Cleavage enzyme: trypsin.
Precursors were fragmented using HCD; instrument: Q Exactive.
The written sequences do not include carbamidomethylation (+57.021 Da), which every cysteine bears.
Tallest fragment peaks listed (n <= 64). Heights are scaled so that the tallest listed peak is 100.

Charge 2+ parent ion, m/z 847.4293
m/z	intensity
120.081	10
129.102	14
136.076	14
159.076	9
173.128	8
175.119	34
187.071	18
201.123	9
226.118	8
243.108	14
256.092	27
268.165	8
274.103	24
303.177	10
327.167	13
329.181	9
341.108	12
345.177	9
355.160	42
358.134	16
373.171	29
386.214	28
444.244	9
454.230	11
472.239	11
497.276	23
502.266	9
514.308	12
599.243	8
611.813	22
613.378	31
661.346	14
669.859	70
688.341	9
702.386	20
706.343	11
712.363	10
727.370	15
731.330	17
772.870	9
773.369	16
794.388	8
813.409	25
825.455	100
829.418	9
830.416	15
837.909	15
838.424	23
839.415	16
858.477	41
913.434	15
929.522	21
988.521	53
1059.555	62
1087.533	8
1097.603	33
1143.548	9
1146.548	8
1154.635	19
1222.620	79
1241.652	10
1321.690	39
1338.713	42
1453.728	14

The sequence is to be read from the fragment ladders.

Precursor neutral mass is 1692.844 Da (m/z 847.4293, charge state 2+).

Beginning at water plus a proton (19.018), read the y ions from the C-terminus:
y1 175.119: +156.101 = R
y3 386.214: +211.095 = perhaps N + P (order unknown)
y4 514.308: +128.094 = K
y5 613.378: +99.070 = V
y7 825.455: +212.077 = perhaps D + P (order unknown)
y8 988.521: +163.066 = Y
y9 1059.555: +71.034 = A
y10 1222.620: +163.065 = Y
y11 1321.690: +99.070 = V
Mass difference, last y ion to MH+: 372.16 = a mass that would fit W + W

Series: b; read from: N-terminus; start: a proton (1.007):
b? 187.071: +186.064 = perhaps W, or A + D, or E + G (order unknown)
b? 274.103: +87.032 = S
b? 373.171: +99.068 = V
b? 472.239: +99.068 = V
b? 706.343: +234.104 = perhaps A + Y, or F + S, or H + P (order unknown)

Combined: [gap 186.064]SVVYAY[gap 212.077]VK[gap 211.095]R. These steps give only the mass of each gap.

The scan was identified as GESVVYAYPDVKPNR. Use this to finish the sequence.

GE accounts for the 186.064 gap (calc. 186.064).
PD accounts for the 212.077 gap (calc. 212.080).
PN accounts for the 211.095 gap (calc. 211.096).
Calculated mass 1692.847 Da; observed 1692.844 Da.

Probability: 0.99
Interpreted peaks: 136.08: imm Y, 159.08: a2, 175.12: y1, 187.07: b2, 256.09: b3-H2O, 274.10: b3, 345.18: a4, 355.16: b4-H2O, 373.17: b4, 386.21: y3, 444.24: a5, 454.23: b5-H2O, 472.24: b5, 514.31: y4, 611.81: y10²⁺, 613.38: y5, 661.35: y11²⁺, 706.34: b7, 825.46: y7, 838.42: prec-H2O²⁺, 988.52: y8, 1059.56: y9, 1222.62: y10, 1321.69: y11